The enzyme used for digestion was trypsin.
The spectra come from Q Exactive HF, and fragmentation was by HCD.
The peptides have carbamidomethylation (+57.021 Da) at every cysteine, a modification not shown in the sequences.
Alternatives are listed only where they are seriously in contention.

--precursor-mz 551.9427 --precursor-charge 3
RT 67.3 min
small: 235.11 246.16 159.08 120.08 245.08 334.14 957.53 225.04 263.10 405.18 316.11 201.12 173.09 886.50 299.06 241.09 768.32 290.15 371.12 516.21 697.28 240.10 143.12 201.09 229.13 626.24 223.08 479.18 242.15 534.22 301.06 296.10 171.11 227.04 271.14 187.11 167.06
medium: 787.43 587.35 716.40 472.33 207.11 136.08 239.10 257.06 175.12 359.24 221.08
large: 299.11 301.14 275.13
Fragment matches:
175.12 → y(1) +R
246.16 → y(2) +A
359.24 → y(3) +I
472.33 → y(4) +L
587.35 → y(5) +D
716.40 → y(6) +E
787.43 → y(7) +A
886.50 → y(8) +V
957.53 → y(9) +A
235.11 → b(2) +AY
479.18 → b(4) +ED
626.24 → b(5) +F
697.28 → b(6) +A
768.32 → b(7) +A
229.13 → y(2)-NH3
207.11 → a(2)
242.15 → int(AAV)
290.15 → int(FAA)
316.11 → int(AED)
334.14 → int(DFA)
405.18 → int(DFAA)
120.08 → imm F
136.08 → imm Y
Proposed peptides:
#1 AYEDFAAVAEDLIAR: 99%
Molecular formula: C74H112N18O25
Precursor mass error: +1.0 ppm
Share of listed intensity explained: 40%
Bonds covered: 12 of 14
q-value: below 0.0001
Precursor neutral mass: 1652.806 Da